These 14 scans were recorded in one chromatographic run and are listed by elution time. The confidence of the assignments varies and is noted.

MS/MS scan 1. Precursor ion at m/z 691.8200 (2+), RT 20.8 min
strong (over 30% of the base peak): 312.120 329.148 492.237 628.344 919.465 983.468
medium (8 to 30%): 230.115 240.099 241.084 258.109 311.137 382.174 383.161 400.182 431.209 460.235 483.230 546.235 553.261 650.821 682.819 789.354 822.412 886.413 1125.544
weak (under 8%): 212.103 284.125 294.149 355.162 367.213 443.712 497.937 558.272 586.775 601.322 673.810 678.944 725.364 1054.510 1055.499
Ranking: {"QEAAPPGSVDHM[Oxidation]K": 0.90}
What each peak is:
230.12 a2
240.10 b2-H2O
241.08 b2-NH3
258.11 b2
294.15 y2
311.14 b3-H2O
312.12 b3-NH3
329.15 b3
367.21 y3-CH4SO
382.17 b4-H2O
383.16 b4-NH3
400.18 b4
431.21 y3
443.71 y8++
460.24 y9-CH4SO++
483.23 y9-H2O++
492.24 y9++
546.24 y4
553.26 PPGSVD internal
682.82 precursor-H2O++
725.36 y7-CH4SO
789.35 y7
822.41 y8-CH4SO
886.41 y8
919.47 y9-CH4SO
983.47 y9
1054.51 y10
1125.54 y11

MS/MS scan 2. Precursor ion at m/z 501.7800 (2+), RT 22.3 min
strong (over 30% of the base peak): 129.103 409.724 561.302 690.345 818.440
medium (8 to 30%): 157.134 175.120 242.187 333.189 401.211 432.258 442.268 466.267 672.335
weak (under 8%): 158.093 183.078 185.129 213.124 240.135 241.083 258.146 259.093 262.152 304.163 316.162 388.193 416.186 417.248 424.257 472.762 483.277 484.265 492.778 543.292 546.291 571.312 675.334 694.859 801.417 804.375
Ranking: {"ALKEEVASR": 0.90}
What each peak is:
157.13 a2
158.09 y1-NH3
175.12 y1
185.13 b2
213.12 b4-NH3++
240.14 KE-H2O internal
241.08 EE-H2O internal
242.19 LK internal
258.15 KE internal
259.09 EE internal
262.15 y2
316.16 y3-NH3
333.19 y3
401.21 y7-NH3++
409.72 y7++
424.26 b4-H2O
432.26 y4
442.27 b4
466.27 y8++
492.78 precursor-H2O++
543.29 y5-H2O
561.30 y5
571.31 b5
672.34 y6-H2O
690.35 y6
801.42 y7-NH3
818.44 y7

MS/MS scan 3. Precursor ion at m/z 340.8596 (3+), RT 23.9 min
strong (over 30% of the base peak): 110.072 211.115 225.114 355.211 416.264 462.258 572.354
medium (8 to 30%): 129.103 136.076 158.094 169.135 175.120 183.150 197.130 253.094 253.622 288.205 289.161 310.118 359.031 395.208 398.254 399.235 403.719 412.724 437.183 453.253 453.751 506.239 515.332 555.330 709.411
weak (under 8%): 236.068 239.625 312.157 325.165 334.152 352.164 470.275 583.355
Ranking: {"PVDHGVQIR": 0.99}
What each peak is:
110.07 imm. H
158.09 y1-NH3
169.14 a2
175.12 y1
197.13 b2
225.11 b4++
253.09 DH internal
253.62 b5++
288.21 y2
310.12 DHG internal
312.16 b3
352.16 VDH internal
355.21 y6++
398.25 y3-H2O
399.24 y3-NH3
403.72 y7-H2O++
412.72 y7++
416.26 y3
453.25 y8-H2O++
453.75 y8-H2O++ isotope
462.26 y8++
506.24 b5
515.33 y4
555.33 y5-NH3
572.35 y5
709.41 y6

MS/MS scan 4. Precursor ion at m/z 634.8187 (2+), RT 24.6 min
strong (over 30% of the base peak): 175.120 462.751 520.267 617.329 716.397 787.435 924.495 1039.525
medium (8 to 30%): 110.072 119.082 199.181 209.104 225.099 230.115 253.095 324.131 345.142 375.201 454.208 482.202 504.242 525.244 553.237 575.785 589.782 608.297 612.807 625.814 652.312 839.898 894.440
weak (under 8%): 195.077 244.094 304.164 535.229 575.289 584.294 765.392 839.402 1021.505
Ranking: {"TQDHAVLEAER": 0.99}
What each peak is:
110.07 imm. H
175.12 y1
209.10 HA internal
225.10 DH-CO internal
230.12 b2
244.09 QD internal
253.10 DH internal
304.16 y2
324.13 DHA internal
345.14 b3
375.20 y3
454.21 a4
462.75 y8++
482.20 b4
504.24 y4
520.27 y9++
525.24 a5
535.23 b5-H2O
553.24 b5
575.29 y10-H2O++
575.79 y10-NH3++
584.29 y10++
617.33 y5
625.81 precursor-H2O++
652.31 b6
716.40 y6
765.39 b7
787.44 y7
894.44 b8
924.50 y8
1021.51 y9-H2O
1039.53 y9

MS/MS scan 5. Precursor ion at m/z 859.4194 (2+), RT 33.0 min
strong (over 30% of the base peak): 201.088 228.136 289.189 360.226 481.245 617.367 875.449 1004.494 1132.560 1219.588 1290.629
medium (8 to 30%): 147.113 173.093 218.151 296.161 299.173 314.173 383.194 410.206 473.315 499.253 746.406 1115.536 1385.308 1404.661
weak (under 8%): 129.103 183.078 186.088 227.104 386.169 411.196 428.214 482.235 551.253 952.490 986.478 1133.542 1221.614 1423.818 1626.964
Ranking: {"EALNASQEEEGSLAAAK": 0.99}
What each peak is:
129.10 y1-H2O
147.11 y1
173.09 a2
183.08 b2-H2O
186.09 NA internal
201.09 b2
218.15 y2
228.14 LN internal
289.19 y3
296.16 b3-H2O
299.17 ALN internal
314.17 b3
360.23 y4
410.21 b4-H2O
428.21 b4
473.32 y5
481.25 b5-H2O
499.25 b5
617.37 y7
746.41 y8
875.45 y9
986.48 y10-H2O
1004.49 y10
1115.54 y11-NH3
1132.56 y11
1219.59 y12
1290.63 y13
1404.66 y14

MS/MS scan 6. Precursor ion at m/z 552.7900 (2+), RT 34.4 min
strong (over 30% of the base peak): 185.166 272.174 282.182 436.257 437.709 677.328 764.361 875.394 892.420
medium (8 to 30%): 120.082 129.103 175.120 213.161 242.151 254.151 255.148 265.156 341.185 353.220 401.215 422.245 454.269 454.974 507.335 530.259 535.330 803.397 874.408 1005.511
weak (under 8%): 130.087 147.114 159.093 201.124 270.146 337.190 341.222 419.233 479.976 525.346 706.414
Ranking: {"VLQSFEEPR": 0.99}
What each peak is:
120.08 imm. F
175.12 y1
185.17 a2
213.16 b2
242.15 LQ internal
255.15 y2-NH3
272.17 y2
341.22 b3
401.22 y3
437.71 y7-H2O++
530.26 y4
677.33 y5
764.36 y6
874.41 y7-H2O
875.39 y7-NH3
892.42 y7
1005.51 y8

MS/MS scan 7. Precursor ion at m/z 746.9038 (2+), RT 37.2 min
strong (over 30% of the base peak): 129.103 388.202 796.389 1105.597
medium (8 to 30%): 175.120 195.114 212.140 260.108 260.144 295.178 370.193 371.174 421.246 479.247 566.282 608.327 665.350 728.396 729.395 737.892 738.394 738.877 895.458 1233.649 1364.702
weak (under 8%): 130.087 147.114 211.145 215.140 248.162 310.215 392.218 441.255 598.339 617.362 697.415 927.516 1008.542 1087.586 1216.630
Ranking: {"KMQPLVMVSSGSTK": 0.99}
What each peak is:
129.10 y1-H2O
130.09 y1-NH3
147.11 y1
211.15 PL internal
248.16 y2
260.11 MQ internal
260.14 b2
310.22 PLV internal
370.19 b3-H2O
371.17 b3-NH3
388.20 b3
392.22 y4
441.26 PLVM internal
479.25 y5
566.28 y6
598.34 b5
608.33 y12-H2O++
665.35 y7
697.42 b6
737.89 precursor-H2O++
738.39 precursor-NH3++
796.39 y8
895.46 y9
927.52 b8
1008.54 y10
1087.59 y11-H2O
1105.60 y11
1216.63 y12-NH3
1233.65 y12
1364.70 y13

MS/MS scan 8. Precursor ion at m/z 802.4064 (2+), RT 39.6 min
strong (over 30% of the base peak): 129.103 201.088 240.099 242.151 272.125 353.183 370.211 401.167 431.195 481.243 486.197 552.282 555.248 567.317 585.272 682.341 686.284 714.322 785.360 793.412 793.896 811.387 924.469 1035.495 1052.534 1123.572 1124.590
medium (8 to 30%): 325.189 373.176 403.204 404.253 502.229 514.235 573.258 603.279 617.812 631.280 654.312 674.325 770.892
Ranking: {"[Gln->pyro-Glu]-QQLQAQLEDYKEK": 0.99}
What each peak is:
129.10 y1-H2O
240.10 b2
242.15 QL internal
325.19 a3
353.18 b3
370.21 QLQ internal
404.25 y3
481.24 b4
552.28 b5
567.32 y4
617.81 y10-NH3++
682.34 y5
793.90 precursor-NH3++
811.39 y6
924.47 y7
1035.50 y8-NH3
1052.53 y8
1123.57 y9

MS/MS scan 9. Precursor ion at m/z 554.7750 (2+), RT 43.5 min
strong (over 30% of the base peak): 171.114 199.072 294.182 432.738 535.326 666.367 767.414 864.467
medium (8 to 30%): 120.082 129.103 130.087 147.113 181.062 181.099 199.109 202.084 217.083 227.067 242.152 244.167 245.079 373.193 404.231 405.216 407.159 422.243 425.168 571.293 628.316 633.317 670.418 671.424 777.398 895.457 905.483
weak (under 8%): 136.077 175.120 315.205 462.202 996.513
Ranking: {"Q[Deamidated]DPTMLQFK": 0.99}
What each peak is:
120.08 imm. F
129.10 y1-H2O
130.09 y1-NH3
147.11 y1
171.11 PT-CO internal
181.10 PT-H2O internal
199.11 PT internal
217.08 a2
227.07 b2-H2O
242.15 LQ internal
245.08 b2
294.18 y2
373.19 MLQ internal
404.23 y3-H2O
405.22 y3-NH3
422.24 y3
425.17 b4-H2O
432.74 y7++
535.33 y4
571.29 PTMLQ internal
666.37 y5
767.41 y6
864.47 y7

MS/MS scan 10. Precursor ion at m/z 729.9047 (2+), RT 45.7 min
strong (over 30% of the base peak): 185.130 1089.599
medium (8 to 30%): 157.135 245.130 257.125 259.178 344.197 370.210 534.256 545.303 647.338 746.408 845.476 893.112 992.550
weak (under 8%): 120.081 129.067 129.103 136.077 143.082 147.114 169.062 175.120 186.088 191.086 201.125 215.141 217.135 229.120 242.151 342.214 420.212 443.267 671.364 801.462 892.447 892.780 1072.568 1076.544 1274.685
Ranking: {"IAGQPFVVLNSGEK": 0.99}
What each peak is:
120.08 imm. F
129.07 AG internal
129.10 y1-H2O
147.11 y1
157.14 a2
185.13 b2
186.09 GQ internal
217.14 PF-CO internal
242.15 b3
245.13 PF internal
257.13 AGQ internal
342.21 a4
344.20 PFV internal
370.21 b4
420.21 y4
443.27 PFVV internal
534.26 y5
545.30 y10++
647.34 y6
746.41 y7
845.48 y8
992.55 y9
1072.57 y10-NH3
1089.60 y10
1274.69 y12

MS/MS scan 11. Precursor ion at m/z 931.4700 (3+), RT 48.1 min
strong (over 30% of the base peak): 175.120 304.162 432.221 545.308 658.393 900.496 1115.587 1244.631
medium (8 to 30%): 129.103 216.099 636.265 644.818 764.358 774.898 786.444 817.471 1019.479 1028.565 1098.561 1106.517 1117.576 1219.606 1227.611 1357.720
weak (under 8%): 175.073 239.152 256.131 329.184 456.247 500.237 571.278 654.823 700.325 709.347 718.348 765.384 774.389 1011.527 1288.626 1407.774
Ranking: {"SSEGFQKPSASLSQLESQNQLLQER isolated at M+1": 0.80, "SSEGFQKPSASLSQ[Deamidated]LESQNQLLQER": 0.10}
The 1 Da shift has two readings: isotope or deamidation.
What each peak is for the leading candidate:
175.07 b2
175.12 y1
216.10 SQ internal
256.13 PSA internal
304.16 y2
329.18 LSQ internal
432.22 y3
456.25 PSASL internal
545.31 y4
636.27 b6
644.82 b13-H2O++
658.39 y5
709.35 b14-NH3++
764.36 b7
765.38 b15-H2O++
774.39 b15++
786.44 y6
900.50 y7
1011.53 y8-NH3
1019.48 b10
1028.57 y8
1098.56 y9-NH3
1106.52 b11
1115.59 y9
1219.61 b12
1227.61 y10-NH3
1244.63 y10
1288.63 b13-H2O
1357.72 y11

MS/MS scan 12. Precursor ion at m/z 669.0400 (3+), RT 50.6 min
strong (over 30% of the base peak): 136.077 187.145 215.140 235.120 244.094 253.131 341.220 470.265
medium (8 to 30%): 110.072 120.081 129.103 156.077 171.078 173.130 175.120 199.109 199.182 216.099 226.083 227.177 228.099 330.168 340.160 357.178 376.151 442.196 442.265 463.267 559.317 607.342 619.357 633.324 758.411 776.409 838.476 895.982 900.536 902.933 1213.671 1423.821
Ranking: {"TLDPNQVSLHPQVLPLPH": 0.90}
What each peak is:
110.07 imm. H
156.08 y1
187.15 a2
215.14 b2
235.12 y2-H2O
253.13 y2
330.17 b3
341.22 QVL internal
442.27 y8-NH3++
463.27 y4
559.32 y15+++
619.36 y11++
838.48 y15++
895.98 y16++
900.54 y8

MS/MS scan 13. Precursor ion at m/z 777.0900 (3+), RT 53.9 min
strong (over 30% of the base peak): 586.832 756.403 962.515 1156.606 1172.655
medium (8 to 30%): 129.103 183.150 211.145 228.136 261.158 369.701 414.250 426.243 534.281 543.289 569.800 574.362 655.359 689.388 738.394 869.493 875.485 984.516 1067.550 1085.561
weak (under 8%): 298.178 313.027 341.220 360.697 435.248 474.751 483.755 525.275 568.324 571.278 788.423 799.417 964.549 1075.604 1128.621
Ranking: {"[Acetyl]-RKC[Carbamidomethyl]GENQNKPLSRVVFINK": 0.60}
What each peak is:
129.10 y1-H2O
261.16 y2

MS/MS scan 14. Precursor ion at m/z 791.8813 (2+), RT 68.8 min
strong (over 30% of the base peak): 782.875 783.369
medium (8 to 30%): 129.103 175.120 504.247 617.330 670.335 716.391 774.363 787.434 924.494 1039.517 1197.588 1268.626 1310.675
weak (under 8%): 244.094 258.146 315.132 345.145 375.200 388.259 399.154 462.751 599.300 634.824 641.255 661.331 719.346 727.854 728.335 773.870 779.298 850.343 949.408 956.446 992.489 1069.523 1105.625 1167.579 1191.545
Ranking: {"QDATQDHAVLEAER": 0.99}
What each peak is:
175.12 y1
244.09 b2
315.13 b3
345.15 TQD internal
375.20 y3
399.15 b4-NH3
462.75 y8++
504.25 y4
617.33 y5
634.82 y11++
641.26 b6-H2O
661.33 y12-H2O++
670.34 y12++
716.39 y6
719.35 y13-NH3++
727.85 y13++
779.30 b7-NH3
782.88 precursor-H2O++
783.37 precursor-NH3++
787.43 y7
850.34 b8-NH3
924.49 y8
949.41 b9-NH3
1039.52 y9
1167.58 y10
1191.55 b11-NH3
1268.63 y11

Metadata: The sample under study is from Homo sapiens. Which fragmentation method? HCD.